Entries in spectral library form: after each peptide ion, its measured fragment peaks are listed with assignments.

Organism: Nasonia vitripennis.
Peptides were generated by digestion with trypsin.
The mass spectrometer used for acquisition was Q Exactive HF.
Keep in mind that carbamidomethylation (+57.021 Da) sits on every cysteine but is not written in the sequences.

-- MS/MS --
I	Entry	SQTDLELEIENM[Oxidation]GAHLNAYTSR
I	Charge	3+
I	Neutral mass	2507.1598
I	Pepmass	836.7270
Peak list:
[175.12:4113] <y1>
[181.06:2832]
[199.07:2403] <b2-NH3>
[216.10:9999] <b2>
[243.13:2251] <int LE>
[363.20:1219] <y3>
[432.17:1181] <b4>
[527.25:1232] <b5-H2O>
[545.26:2496] <b5>
[564.26:2076]
[675.81:2480] <y12^2+>
[711.34:3769] <y6>
[740.33:2459] <y13^2+>
[796.88:2645] <y14^2+>
[797.38:3748] <y14^2+ M+1>
[824.42:3299] <y7>
[829.40:1283]
[852.36:3884]
[853.38:1323]
[861.40:3873] <y15^2+>
[886.44:1405]
[917.95:5010] <y16^2+>
[918.43:4603]
[950.97:2239]
[961.48:3984] <y8>
[973.46:1178] <y17-H2O^2+>
[978.49:2126]
[980.40:5736]
[982.46:5032] <y17^2+>
[982.97:4152] <b18-H2O^2+>
[1089.53:3909] <y10>
[1096.53:1369] <y19^2+>
[1097.00:2487]
[1115.55:2126]
[1127.48:3238]
[1147.04:4964] <y20^2+>
[1242.50:2718]
[1350.60:1194] <y12>
[1479.65:1134] <y13>
[1480.67:1127]
Probability: 0.99